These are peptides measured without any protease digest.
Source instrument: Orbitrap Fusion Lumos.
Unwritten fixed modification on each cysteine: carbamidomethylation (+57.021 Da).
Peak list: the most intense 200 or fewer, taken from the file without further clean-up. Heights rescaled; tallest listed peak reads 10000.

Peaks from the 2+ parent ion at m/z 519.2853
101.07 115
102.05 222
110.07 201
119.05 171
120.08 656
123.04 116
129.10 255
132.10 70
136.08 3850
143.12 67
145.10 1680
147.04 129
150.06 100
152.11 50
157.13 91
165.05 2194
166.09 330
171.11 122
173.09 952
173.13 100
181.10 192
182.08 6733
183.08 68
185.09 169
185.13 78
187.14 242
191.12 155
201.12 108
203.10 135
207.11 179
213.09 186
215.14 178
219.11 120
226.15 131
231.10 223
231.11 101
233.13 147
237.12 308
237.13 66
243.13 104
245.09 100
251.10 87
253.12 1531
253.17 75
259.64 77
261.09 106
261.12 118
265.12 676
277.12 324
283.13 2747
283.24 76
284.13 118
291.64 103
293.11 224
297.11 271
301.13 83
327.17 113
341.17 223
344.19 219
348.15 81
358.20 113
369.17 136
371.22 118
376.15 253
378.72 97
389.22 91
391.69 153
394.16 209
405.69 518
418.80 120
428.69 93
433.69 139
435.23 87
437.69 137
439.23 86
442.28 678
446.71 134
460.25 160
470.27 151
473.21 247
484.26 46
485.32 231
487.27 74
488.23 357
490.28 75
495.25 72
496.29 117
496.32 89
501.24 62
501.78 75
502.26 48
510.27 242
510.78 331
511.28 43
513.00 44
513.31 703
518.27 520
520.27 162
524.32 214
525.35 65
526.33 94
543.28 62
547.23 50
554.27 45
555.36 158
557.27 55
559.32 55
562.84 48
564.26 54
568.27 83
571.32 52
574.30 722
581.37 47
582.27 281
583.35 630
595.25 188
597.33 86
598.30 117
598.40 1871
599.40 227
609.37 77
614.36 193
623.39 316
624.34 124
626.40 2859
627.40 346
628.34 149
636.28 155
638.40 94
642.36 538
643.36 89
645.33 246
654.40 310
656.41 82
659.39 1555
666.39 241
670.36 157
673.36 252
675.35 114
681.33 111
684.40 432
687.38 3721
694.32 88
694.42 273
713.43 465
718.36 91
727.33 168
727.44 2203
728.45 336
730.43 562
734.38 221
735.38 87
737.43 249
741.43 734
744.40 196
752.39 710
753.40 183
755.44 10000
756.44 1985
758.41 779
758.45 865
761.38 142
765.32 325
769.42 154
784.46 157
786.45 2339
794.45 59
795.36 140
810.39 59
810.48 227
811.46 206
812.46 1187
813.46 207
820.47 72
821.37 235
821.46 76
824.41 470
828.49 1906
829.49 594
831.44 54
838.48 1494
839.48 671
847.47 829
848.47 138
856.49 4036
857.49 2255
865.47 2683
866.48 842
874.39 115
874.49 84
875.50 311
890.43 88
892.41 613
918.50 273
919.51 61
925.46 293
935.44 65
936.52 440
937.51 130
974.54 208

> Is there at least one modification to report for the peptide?
Nope.

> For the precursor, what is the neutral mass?
Result 1036.556 Da; calc: (m/z − 1.00728) × 2.

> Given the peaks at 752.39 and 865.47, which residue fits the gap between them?
Gap: 113.08 | Match: leucine or isoleucine (L/I) | Residue mass: 113.08

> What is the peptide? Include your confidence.
TAIRALETY
Reliability: confident, 99%

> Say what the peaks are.
102.05 imm E, 136.08 imm Y, 145.10 a2, 157.13 int(AI-CO), 173.09 b2, 182.08 y1, 183.08 y1 13C, 185.13 int(AI), 203.10 int(ET-CO), 213.09 int(ET-H2O), 215.14 int(LE-CO), 231.10 int(ET), 243.13 int(LE), 265.12 y2-H2O, 283.13 y2, 284.13 y2 13C, 394.16 y3-H2O, 442.28 b4, 470.27 int(RALE), 485.32 a5, 496.29 b5-NH3, 510.27 prec-H2O^2+, 513.31 b5, 598.40 a6, 599.40 a6 13C, 609.37 b6-NH3, 626.40 b6, 627.40 b6 13C, 727.44 a7, 728.45 a7 13C, 734.38 y6-H2O, 735.38 y6-H2O 13C, 737.43 b7-H2O, 752.39 y6, 753.40 y6 13C, 755.44 b7, 756.44 b7 13C, 828.49 a8, 829.49 a8 13C, 838.48 b8-H2O, 839.48 b8-H2O 13C, 847.47 y7-H2O, 848.47 y7-H2O 13C, 856.49 b8, 857.49 b8 13C, 865.47 y7, 866.48 y7 13C, 918.50 y8-H2O, 919.51 y8-H2O 13C, 936.52 y8, 937.51 y8 13C

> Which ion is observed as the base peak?
At m/z 755.44: b7, corresponding to the first 7 residues (TAIRALE), charge 1+.

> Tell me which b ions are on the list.
b2, b4, b5, b6, b7 and b8.